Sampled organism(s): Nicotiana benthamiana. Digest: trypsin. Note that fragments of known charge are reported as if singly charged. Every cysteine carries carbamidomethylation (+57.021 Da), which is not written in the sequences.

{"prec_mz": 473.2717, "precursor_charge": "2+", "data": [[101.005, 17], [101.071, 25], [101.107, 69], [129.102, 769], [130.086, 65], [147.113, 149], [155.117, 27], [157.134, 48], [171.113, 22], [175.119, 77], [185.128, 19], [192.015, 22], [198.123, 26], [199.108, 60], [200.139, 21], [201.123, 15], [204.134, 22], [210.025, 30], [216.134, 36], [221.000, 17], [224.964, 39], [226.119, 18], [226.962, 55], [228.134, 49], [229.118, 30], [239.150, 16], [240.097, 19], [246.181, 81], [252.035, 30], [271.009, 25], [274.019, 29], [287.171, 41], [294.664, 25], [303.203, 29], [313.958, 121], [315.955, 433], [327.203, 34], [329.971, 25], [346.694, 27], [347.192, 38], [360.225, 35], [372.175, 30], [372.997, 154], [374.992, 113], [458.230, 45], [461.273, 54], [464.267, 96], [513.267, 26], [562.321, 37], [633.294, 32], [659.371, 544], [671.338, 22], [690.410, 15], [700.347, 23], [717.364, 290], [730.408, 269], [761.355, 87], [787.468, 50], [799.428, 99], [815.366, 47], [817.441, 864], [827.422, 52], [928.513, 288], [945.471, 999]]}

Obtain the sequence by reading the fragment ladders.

The precursor appears at m/z 473.2717 with charge 2+; its neutral mass is 944.529 Da.

y ladder (C-terminus first), start = water + proton (19.018):
y1 147.113: +128.095 = K
y2 246.181: +99.068 = V
y3 303.203: +57.022 = G
y4 360.225: +57.022 = G
y5 461.273: +101.048 = T
y6 562.321: +101.048 = T
y7 659.371: +97.050 = P
y8 730.408: +71.037 = A
y9 817.441: +87.033 = S
Interval from the last y ion to the full peptide (MH+): 128.10 = K

From a start of one proton (1.007), the b ions read from the N-terminal end:
b2 216.134: +215.127 = perhaps K + S (order unknown)
b3 287.171: +71.037 = A
b? 799.428: +512.257 = a gap that this step does not resolve
From: last b ion; to: whole peptide (MH+ - H2O); difference: 128.10 = K

Spectrum assigned to KSAPTTGGVK (calc. 944.529 Da).

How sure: secure
Peak annotations: 147.113 = y1, 246.181 = y2, 303.203 = y3, 360.225 = y4, 461.273 = y5, 562.321 = y6, 659.371 = y7, 730.408 = y8, 817.441 = y9, 216.134 = b2, 287.171 = b3, 799.428 = b9, 129.102 = y1-H2O, 130.086 = y1-NH3, 198.123 = b2-H2O, 199.108 = b2-NH3, 101.107 = a1, 464.267 = prec-H2O^2+, 513.267 = PTTGGV internal